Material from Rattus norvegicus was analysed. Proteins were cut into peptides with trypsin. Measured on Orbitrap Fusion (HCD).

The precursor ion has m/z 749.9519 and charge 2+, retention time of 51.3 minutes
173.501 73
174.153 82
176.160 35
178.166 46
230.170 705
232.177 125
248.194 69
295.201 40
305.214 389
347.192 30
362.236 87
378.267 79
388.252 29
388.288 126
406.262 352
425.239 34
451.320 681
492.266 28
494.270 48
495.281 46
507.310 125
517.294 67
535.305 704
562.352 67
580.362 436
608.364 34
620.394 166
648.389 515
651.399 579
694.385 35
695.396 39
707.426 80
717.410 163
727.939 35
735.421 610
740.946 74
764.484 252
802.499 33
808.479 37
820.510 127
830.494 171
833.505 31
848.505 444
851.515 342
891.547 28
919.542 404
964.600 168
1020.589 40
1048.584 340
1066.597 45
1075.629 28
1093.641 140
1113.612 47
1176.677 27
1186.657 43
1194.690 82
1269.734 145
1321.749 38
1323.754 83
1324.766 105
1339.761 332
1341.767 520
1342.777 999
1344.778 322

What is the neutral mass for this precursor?
The m/z less the proton mass (1.00728), all multiplied by 2, is 1497.889 Da.

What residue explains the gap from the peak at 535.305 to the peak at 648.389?
Subtraction gives 113.084, which matches the residue mass of leucine or isoleucine (L/I) (113.084).

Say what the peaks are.
451.320 = y1 | 580.362 = y2 | 651.399 = y3 | 764.484 = y4 | 851.515 = y5 | 964.600 = y6 | 1093.641 = y7 | 406.262 = b1 | 535.305 = b2 | 648.389 = b3 | 735.421 = b4 | 848.505 = b5 | 919.542 = b6 | 1048.584 = b7 | 562.352 = y2-H2O | 833.505 = y5-H2O | 1075.629 = y7-H2O | 517.294 = b2-H2O | 717.410 = b4-H2O | 830.494 = b5-H2O | 378.267 = a1 | 507.310 = a2 | 620.394 = a3 | 707.426 = a4 | 820.510 = a5 | 891.547 = a6 | 1020.589 = a7 | 740.946 = p-H2O²⁺ | 305.214 = cleaved tag

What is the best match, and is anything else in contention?
1. (+304.21)-TELSLAEK(+304.21): 99%

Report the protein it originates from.
Protein S100-A5 (S100a5, P63083), residues 40 to 47.